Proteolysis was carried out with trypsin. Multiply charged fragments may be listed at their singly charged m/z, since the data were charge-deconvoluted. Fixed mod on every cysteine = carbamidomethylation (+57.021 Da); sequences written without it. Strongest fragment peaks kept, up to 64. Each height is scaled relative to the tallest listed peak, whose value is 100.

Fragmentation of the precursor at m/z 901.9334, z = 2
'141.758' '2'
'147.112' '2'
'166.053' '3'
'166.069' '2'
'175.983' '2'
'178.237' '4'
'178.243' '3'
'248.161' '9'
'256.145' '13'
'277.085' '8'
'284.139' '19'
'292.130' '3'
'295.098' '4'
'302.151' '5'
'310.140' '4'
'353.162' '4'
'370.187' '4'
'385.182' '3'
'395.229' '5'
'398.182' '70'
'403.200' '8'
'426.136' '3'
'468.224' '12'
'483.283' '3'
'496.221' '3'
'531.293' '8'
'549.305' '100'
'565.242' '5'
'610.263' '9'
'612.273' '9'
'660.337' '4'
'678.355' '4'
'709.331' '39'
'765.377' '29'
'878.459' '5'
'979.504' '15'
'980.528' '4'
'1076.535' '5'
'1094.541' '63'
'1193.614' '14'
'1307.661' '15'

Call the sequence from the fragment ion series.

Precursor (2+) at m/z 901.9334: neutral mass 1801.852 Da.

y ions read from the C-terminal end; the starting point is water plus a proton (19.018):
y1 147.112: +128.094 = K
y2 248.161: +101.049 = T
y3 395.229: +147.068 = F
y5 549.305: +154.076 = perhaps G + P (order unknown)
y6 678.355: +129.050 = E
y7 765.377: +87.022 = S
y8 878.459: +113.082 = L/I
y9 979.504: +101.045 = T
y10 1094.541: +115.037 = D
y11 1193.614: +99.073 = V
y12 1307.661: +114.047 = N
Final y -> MH+: 495.20 = a gap, not read here

b series, N-terminal residue first, counted from a proton (1.007):
b ion 310.140: +309.133 = a gap, not read here
b ion 496.221: +186.081 = W
b ion 610.263: +114.042 = N
b ion 709.331: +99.068 = V

Reading, N- to C-terminus: <gap 309.133>WNVDTLSE<gap 154.076>FTK (unresolved stretches are given as masses). Read L as L or I.

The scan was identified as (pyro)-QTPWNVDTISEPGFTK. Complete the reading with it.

The gap of 309.133 is (pyro)-QTP, calculated 309.132.
The gap of 154.076 is PG, calculated 154.074.
Its calculated mass is 1801.852 Da, and the precursor gives 1801.852.

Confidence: almost certain, 99%
Peak labels:
y1 147.11
y2 248.16
PW-CO internal 256.15
PW internal 284.14
b3-H2O 292.13
PGF internal 302.15
b3 310.14
y3 395.23
PWN internal 398.18
PGFT internal 403.20
a4 468.22
b4 496.22
y5-H2O 531.29
y5 549.31
b5 610.26
y6-H2O 660.34
y6 678.36
b6 709.33
y7 765.38
y8 878.46
y9 979.50
y10-H2O 1076.54
y10 1094.54
y11 1193.61
y12 1307.66